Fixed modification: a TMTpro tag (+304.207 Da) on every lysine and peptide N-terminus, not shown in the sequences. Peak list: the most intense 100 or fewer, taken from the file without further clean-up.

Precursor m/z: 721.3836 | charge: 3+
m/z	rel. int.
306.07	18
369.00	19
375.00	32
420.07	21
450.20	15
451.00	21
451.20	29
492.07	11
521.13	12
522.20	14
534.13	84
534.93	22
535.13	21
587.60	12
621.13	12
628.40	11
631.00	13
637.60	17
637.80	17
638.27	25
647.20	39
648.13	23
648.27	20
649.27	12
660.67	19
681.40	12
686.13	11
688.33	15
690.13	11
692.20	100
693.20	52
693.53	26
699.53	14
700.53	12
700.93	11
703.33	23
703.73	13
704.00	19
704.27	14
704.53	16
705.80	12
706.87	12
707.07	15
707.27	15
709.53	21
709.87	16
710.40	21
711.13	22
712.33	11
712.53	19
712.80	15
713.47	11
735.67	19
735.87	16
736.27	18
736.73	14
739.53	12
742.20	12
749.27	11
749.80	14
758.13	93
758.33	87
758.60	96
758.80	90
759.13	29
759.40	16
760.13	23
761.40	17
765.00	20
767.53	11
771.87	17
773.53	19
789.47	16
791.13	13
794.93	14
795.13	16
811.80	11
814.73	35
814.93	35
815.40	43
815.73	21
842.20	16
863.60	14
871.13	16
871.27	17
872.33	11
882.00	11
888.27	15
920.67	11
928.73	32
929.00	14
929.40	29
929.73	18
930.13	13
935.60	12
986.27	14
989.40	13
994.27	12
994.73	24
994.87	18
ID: MNAAPGVDLTQLLNNMR
Reliability: 0.99
Runners-up: n/a
Formula: C85[13C]7H157N25[15N]2O28S2 | Calculated monoisotopic mass: 2161.1308 Da | Precursor error: -0.9 ppm | Bonds covered: 8 of 16 | Source protein: Keratin, type I cytoskeletal 10 (KRT10, P13645) | Position in protein: 306-322 | Species: Homo sapiens | Precursor neutral mass: 2161.129 Da | Cleavage: one end was not made by the enzyme | Stretches of unproven order: M1-A3, P5-L9, Q11-L12, M16-R17
Interpreted peaks:
mz,ion
306.07,y2
420.07,y3
534.13,y4
647.20,y5
888.27,y7
989.40,y8
735.87,y13^2
621.13,b3
692.20,b4
637.80,b10^2
758.60,b12^2
815.40,b13^2
928.73,b15^2
693.20,b4 iso1

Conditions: Species sampled: Homo sapiens. Proteolytic enzyme: trypsin. Fragment spectra were generated by CID and measured on Orbitrap Fusion Lumos. Fragment tolerance: 0.5 m/z.